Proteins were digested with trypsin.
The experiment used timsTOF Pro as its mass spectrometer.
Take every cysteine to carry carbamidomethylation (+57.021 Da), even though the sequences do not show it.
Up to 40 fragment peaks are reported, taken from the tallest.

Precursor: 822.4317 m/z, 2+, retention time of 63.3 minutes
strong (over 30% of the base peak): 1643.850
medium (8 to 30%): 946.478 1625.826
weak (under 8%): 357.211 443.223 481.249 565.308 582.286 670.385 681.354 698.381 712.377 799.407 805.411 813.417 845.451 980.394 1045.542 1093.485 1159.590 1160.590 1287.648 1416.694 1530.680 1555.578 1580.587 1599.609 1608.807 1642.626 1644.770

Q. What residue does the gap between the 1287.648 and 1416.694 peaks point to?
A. The interval measures 129.046 and matches glutamate (E), residue mass 129.043.

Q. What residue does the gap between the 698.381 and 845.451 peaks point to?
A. A gap of 147.070 fits phenylalanine (F), residue mass 147.068.

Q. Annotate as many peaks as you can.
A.
565.308,y4
712.377,y5 +F
799.407,y6 +S
946.478,y7 +F
1045.542,y8 +V
1159.590,y9 +N
1287.648,y10 +Q
1416.694,y11 +E
357.211,b3 +KVE
698.381,b6 +QNV
845.451,b7 +F
582.286,b5-NH3
681.354,b6-NH3
670.385,a6
813.417,parent-H2O 2+
1643.850,parent
1160.590,y9 M+1

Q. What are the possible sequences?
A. KVEQNVFSFYLNR (99%)

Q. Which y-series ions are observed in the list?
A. y4, y5, y6, y7, y8, y9, y10 and y11.

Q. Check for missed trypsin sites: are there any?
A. Total missed: 1 (after K1).

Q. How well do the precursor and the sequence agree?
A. The m/z should be 822.4306 in theory, so the error is +1.3 ppm.